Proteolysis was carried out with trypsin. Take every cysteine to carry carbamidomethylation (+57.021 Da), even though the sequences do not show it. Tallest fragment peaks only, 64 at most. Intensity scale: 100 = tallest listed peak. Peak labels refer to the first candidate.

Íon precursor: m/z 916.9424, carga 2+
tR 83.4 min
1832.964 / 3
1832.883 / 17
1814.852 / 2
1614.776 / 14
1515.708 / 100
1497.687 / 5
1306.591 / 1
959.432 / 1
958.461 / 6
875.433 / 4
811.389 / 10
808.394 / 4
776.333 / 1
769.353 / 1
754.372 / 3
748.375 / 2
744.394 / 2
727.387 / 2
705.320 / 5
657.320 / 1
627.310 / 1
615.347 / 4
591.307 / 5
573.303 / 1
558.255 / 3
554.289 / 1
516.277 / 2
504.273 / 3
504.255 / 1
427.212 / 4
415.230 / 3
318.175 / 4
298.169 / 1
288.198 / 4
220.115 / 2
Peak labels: y2+ +LR (288.198); y4+ +TD (504.273); y5+ +S (591.307); y6+ +Y (754.372); y7+ +G (811.389); y8+ +F (958.461); y13+ (1515.708); y14+ +V (1614.776); b3+ +AFV (318.175); b4+ +P (415.230); b6+ +LS (615.347); b7+ +E (744.394); b8+ +M (875.433); y5-H2O+ (573.303); y13-H2O+ (1497.687); prec+ (1832.883); internal PLSEM (558.255); internal PLSEMF (705.320)
Top hit: AFVPLSEMFGYSTDLR (firm)
Modifications: none; Chemical formula: C84H125N19O25S; Error: -6.1 ppm; Precursor neutral mass: 1831.870 Da; Termini: one end was not made by the enzyme